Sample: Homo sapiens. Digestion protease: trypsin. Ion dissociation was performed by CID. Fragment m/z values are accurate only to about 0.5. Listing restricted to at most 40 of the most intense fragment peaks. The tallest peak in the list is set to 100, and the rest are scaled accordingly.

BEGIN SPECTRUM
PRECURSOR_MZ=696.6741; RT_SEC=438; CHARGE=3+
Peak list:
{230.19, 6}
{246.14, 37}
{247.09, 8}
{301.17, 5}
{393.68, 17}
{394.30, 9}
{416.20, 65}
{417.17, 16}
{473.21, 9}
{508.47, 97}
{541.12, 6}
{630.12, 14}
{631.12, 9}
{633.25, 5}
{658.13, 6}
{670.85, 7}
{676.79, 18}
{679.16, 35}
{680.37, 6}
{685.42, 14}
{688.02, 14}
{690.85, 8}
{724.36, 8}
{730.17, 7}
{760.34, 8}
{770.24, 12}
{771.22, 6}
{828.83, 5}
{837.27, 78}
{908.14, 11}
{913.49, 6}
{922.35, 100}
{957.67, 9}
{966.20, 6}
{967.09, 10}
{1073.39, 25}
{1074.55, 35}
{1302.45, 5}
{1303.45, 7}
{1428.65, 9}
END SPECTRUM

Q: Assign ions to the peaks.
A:
* 246.14 = y2
* 301.17 = b1
* 393.68 = y7^2
* 416.20 = b2
* 417.17 = b2+i
* 473.21 = b3
* 508.47 = y10^2
* 630.12 = y6
* 690.85 = precursor-H2O^3
* 724.36 = b6
* 730.17 = b13^2
* 760.34 = y15^2
* 837.27 = y17^2
* 922.35 = b17^2
* 957.67 = b18^2
* 1073.39 = b9
* 1302.45 = b12

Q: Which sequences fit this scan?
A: (tmt)-ADGPPGPHDGGDRPSAEAR (0.99)

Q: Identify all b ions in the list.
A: b1, b2, b3, b6, b9, b12, b13, b17 and b18.

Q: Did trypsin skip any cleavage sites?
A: Missed sites: 0.